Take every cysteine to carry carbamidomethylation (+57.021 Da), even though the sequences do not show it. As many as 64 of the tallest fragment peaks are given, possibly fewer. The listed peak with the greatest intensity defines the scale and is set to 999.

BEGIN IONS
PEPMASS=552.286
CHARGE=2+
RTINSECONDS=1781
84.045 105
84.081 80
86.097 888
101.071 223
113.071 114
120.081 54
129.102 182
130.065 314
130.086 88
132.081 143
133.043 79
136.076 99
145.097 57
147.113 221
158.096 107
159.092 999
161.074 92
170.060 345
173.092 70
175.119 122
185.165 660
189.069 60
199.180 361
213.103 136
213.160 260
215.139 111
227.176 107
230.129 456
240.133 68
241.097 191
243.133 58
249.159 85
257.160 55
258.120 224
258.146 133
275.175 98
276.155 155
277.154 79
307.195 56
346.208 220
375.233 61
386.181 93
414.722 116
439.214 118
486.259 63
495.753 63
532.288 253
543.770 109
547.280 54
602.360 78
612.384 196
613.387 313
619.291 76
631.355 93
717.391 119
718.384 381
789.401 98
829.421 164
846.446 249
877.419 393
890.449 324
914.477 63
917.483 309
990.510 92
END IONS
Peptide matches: {"WAQSVWAQK": "very high, 99%"}
PTMs: none; Monoisotopic mass: 1102.5560 Da; Protein match: Large ribosomal subunit protein eL14 (PSYICH_LOCUS13605, A0A9P0D647); Taxon: Psylliodes chrysocephalus
Assignments: immonium Q-NH3 = 84.045 | immonium K-NH3 = 84.081 | immonium Q = 101.071 | y1-H2O = 129.102 | y1-NH3 = 130.086 | y1 = 147.113 | immonium W = 159.092 | a2 = 230.129 | y2-H2O = 257.160 | y2-NH3 = 258.146 | y2 = 275.175 | y3 = 346.208 | b3 = 386.181 | y7-H2O²⁺ = 414.722 | y4 = 532.288 | p-NH3²⁺ = 543.770 | y5 = 631.355 | y6 = 718.384 | y7-NH3 = 829.421 | y7 = 846.446 | y8 = 917.483

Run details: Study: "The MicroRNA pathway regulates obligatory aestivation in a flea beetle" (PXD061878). Material from Psylliodes chrysocephalus was analysed. Sample conditions: material: whole body, adult females (pool of 4). The protease here was trypsin. Acquired on Q Exactive with HCD.